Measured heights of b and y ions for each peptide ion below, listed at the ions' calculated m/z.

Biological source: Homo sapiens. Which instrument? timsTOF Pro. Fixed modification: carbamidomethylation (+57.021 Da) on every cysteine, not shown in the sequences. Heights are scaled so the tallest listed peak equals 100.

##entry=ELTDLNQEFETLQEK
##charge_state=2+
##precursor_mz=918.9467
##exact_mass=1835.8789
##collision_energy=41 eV
#m/z,Relative intensity,assignment
459.209,100,b4
894.457,94,y7
686.336,57,b6
276.155,49,y2
1265.601,45,y10
517.298,43,y4
747.388,40,y6
404.214,38,y3
1151.558,38,y9
1594.760,37,y13
618.346,33,y5
1023.499,30,y8
572.293,29,b5
814.394,26,b7
943.437,26,b8
1378.685,25,y11
1561.738,22,b13
1493.712,19,y12
1433.679,16,b12
1090.505,8,b9
1320.595,8,b11

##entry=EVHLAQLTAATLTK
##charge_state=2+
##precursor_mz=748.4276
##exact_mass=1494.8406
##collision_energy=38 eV
#m/z,Relative intensity,assignment
479.261,100,b4
366.177,51,b3
1135.611,46,b11
678.357,43,b6
892.489,36,b8
1017.594,30,y10
946.557,30,y9
533.329,20,y5

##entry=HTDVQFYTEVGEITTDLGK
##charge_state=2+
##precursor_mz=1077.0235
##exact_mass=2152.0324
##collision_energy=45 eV
#m/z,Relative intensity,assignment
581.268,100,b5
634.341,97,y6
1220.558,97,b10
533.293,94,y5
354.141,90,b3
728.336,81,b6
933.489,62,y9
992.447,62,b8
1161.600,60,y11
453.209,48,b4
1425.711,47,y13
747.425,38,y7

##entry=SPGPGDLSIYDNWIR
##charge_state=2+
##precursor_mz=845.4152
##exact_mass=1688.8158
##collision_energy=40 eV
#m/z,Relative intensity,assignment
511.215,100,b6
624.299,77,b7
1351.664,62,y11
1505.738,61,y13
703.352,56,y5
588.325,55,y4
866.416,55,y6
979.500,52,y7
1066.532,50,y8
339.166,47,b4
1102.505,44,b11
987.478,37,b10